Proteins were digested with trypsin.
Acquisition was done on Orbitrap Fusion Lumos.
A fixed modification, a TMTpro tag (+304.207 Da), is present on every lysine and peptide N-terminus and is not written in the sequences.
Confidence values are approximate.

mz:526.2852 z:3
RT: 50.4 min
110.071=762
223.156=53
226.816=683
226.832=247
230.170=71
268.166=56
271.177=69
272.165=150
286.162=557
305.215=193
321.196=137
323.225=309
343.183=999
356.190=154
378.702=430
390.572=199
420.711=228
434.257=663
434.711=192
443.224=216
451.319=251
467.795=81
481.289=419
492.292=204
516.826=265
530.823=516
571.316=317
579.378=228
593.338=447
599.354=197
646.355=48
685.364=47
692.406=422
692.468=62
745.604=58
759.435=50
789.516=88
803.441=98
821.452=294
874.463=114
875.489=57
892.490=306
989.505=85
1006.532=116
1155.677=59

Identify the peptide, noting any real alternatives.
EHNAEVTGFIR (prob. 0.99)

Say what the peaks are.
b3 2+ 343.183; immonium H 110.071; b1 434.257; b2 2+ 286.162; y5 593.338; b4 2+ 378.702; y6 692.406; b2 571.316; y8 892.490; y7 821.452; b5 2+ 443.224; y4 492.292; whole tag 305.215; b5-NH3 2+ 434.711; y9 1006.532; y7-H2O 803.441; y9-NH3 989.505; y2-NH3 271.177; b3 685.364

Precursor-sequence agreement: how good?
Computed m/z 526.2849, giving +0.5 ppm error.

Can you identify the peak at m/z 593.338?
The peak at m/z 593.338 is assigned to y5, which represents the last 5 residues (TGFIR), charge 1+.

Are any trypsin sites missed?
It has none.

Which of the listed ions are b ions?
b1, b2, b3, b4 and b5.